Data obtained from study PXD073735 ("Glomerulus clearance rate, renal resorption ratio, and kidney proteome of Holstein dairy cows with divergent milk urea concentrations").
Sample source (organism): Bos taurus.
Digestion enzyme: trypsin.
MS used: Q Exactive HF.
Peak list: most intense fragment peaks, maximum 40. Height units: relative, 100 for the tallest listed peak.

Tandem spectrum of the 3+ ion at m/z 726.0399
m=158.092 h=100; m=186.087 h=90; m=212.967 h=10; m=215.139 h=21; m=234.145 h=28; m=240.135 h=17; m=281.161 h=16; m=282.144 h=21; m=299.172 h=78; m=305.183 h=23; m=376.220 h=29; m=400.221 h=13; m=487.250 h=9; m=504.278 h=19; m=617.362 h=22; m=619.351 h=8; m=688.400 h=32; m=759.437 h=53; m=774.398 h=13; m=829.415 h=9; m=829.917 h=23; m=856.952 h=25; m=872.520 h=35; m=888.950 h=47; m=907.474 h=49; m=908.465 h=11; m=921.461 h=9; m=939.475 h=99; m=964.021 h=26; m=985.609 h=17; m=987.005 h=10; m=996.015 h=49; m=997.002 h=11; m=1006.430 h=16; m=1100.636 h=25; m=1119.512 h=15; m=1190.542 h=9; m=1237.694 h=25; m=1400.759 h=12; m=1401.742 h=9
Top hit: NALTTQM(ox)YHDIIAALQAASK
Confidence: very strong
Mods: oxidation on M7; Elemental formula: C94H154N26O31S; Calculated mass: 2175.0994 Da; Error: -0.7 ppm; Intensity explained: 91%; Bonds covered: 16 of 19; Source protein: Enoyl-CoA delta isomerase 2 (ECI2, A0AAA9TZC7); Taxon: Bos taurus; Measured neutral mass: 2175.098 Da
What each peak is:
158.092,a2
939.475,y17^2+
186.087,b2
299.172,b3
759.437,y8
907.474,y17-64^2+
996.015,y18^2+
888.950,y16^2+
872.520,y9
688.400,y7
376.220,y4
234.145,y2
964.021,y18-64^2+
856.952,y16-64^2+
1100.636,y11
1237.694,y12
829.917,y15-17^2+
305.183,y3
617.362,y6
215.139,internal-LT
282.144,b3-17
504.278,y5
985.609,y10
281.161,b3-18
400.221,b4
774.398,y14^2+
1400.759,y13
987.005,y18-18^2+
829.415,y15-18^2+
487.250,y5-17
619.351,y12^2+